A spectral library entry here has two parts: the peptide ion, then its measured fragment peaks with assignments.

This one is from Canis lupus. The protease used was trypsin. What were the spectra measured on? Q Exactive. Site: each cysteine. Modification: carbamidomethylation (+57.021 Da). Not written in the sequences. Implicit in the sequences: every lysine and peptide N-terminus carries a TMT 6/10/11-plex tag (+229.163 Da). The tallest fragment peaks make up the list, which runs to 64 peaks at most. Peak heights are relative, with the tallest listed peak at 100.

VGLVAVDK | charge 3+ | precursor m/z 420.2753
110.071/2; 120.081/2; 143.118/26 internal-GL-CO; 149.023/2; 157.124/2; 169.097/2; 171.113/8 internal-GL; 173.150/2;
175.156/2; 186.153/1; 187.107/3 internal-VD-CO; 188.160/2; 193.141/1; 215.103/3 internal-VD; 216.143/1; 230.170/31 tag ion;
248.180/1; 295.689/2 y_3^2; 301.243/6 a_1; 329.238/11 b_1; 330.237/1; 331.250/1; 358.266/2 a_2; 359.247/1 y_1-NH3;
375.272/2; 376.275/66 y_1; 385.255/2; 386.260/41 b_2; 430.286/1; 470.346/1; 471.349/29 a_3; 473.291/2 y_2-H2O;
490.301/4; 491.302/97 y_2; 498.342/5; 499.343/100 b_3; 501.285/1; 570.417/12 a_4; 590.370/25 y_3; 597.416/4;
598.412/68 b_4; 641.454/4 a_5; 661.407/13 y_4; 668.443/2; 669.449/37 b_5
Estimated probability: 0.99

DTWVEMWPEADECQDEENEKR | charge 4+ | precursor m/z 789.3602
102.055/10 E immonium; 104.053/16 M immonium; 110.071/10; 120.081/7; 132.081/10; 133.043/3 C(cam) immonium; 159.092/100 W immonium; 170.060/7;
175.119/6 y_1; 187.087/5; 199.108/17 internal-PE-CO; 227.103/19 internal-PE; 229.119/2 internal-VE; 230.170/14 tag ion; 248.181/14; 298.141/6 internal-PEA;
345.198/4 b_1; 376.277/7; 401.729/8; 413.167/5 internal-PEAD; 446.245/6 b_2; 505.319/4; 517.278/6 y_6^2; 532.378/4 y_2;
538.250/3; 576.357/9; 589.281/2; 600.830/4; 604.331/3 a_3; 623.646/18; 632.324/14 b_3; 655.329/7;
659.960/8 y_14^3; 661.340/4; 684.349/3; 701.860/4; 703.395/3 a_4; 705.400/4; 712.027/3; 718.835/6 y_9^2;
731.393/14 b_4; 742.359/4; 765.890/3; 773.403/3; 783.357/9 y_10^2; 784.351/3; 802.451/21; 820.401/3;
832.449/3; 840.871/6 y_11^2; 841.913/3; 858.930/3; 859.430/4; 860.436/41 b_5; 876.390/15 y_12^2; 934.965/6;
940.912/7 y_13^2; 964.472/3; 980.929/3 y_14-NH3^2; 989.438/34 y_14^2; 991.477/26 b_6; 1033.548/3 y_6; 1149.568/3 a_7; 1177.558/3 b_7
Estimated probability: 0.99

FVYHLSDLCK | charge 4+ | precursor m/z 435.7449
100.112/3; 102.055/3; 110.071/100 H immonium; 116.016/23; 120.081/14 F immonium; 133.043/34 C(cam) immonium; 136.076/16 Y immonium; 155.042/3;
157.125/8; 159.091/4; 162.091/3; 175.118/4; 183.112/2 internal-LS-H2O; 201.123/4 internal-LS; 230.170/40 tag ion; 248.181/7;
251.150/4 internal-HL; 260.144/3 y_2-NH3^2; 263.139/9 internal-VY; 268.657/5 y_2^2; 277.152/3; 285.134/3; 301.128/2 internal-YH; 313.243/2;
316.149/3 internal-LSD; 329.238/2; 331.253/2; 343.253/3; 359.247/2 y_1-NH3; 366.191/3; 374.720/4; 375.273/3;
376.276/87 y_1; 377.237/6 b_1; 379.207/2; 384.202/2; 388.215/2; 388.718/45 b_4^2; 399.205/4; 427.715/11;
431.263/3; 444.299/3; 445.258/10 b_5^2; 448.310/3 a_2; 453.208/4 internal-HLSD; 476.308/19 b_2; 479.771/5 b_6-H2O^2; 488.778/10 b_6^2;
519.280/5 y_2-NH3; 536.306/24 y_2; 537.289/13 b_7-H2O^2; 537.783/6; 546.290/44 b_7^2; 602.833/3 b_8^2; 611.374/4 a_3; 639.370/54 b_3;
712.419/3; 713.425/3; 714.437/4; 715.437/4; 748.428/3; 776.429/11 b_4; 832.433/6; 849.464/3
Estimated probability: 0.99

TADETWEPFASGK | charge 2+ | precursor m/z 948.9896
110.071/3; 120.081/4 F immonium; 138.055/3; 159.092/7 W immonium; 173.150/9; 175.119/4; 175.156/8; 186.153/5;
188.160/8; 217.134/4 internal-PF-CO; 229.167/3; 230.170/96 tag ion; 245.128/5 internal-PF; 248.180/7; 287.192/6; 303.223/12 a_1;
316.167/4 internal-PFA; 331.218/24 b_1; 374.260/6 a_2; 376.275/18 y_1; 402.255/15 b_2; 433.297/27 y_2; 445.297/3; 516.280/3;
517.282/69 b_3; 520.329/31 y_3; 591.366/24 y_4; 618.329/8 a_4; 646.324/32 b_4; 678.360/4; 703.348/6; 719.376/9 a_5;
729.359/7 b_5-H2O; 738.433/7 y_5; 747.372/34 b_5; 817.468/3; 834.501/4; 835.487/100 y_6; 889.421/4; 905.459/13 a_6;
915.441/5 b_6-H2O; 926.976/7; 933.449/20 b_6; 939.989/15 precursor-H2O^2; 946.520/8 y_7-H2O; 964.529/18 y_7; 1018.469/3; 1034.496/10 a_7;
1044.489/4 b_7-H2O; 1062.495/55 b_7; 1150.614/10 y_8; 1159.548/3 b_8; 1251.657/8 y_9; 1306.616/5 b_9; 1377.659/6 b_10; 1380.697/12 y_10;
1464.672/3 b_11; 1495.720/4 y_11; 1566.778/5; 1667.813/3; 1668.786/3; 1738.873/5; 1739.863/13; 1740.862/15
Estimated probability: 0.99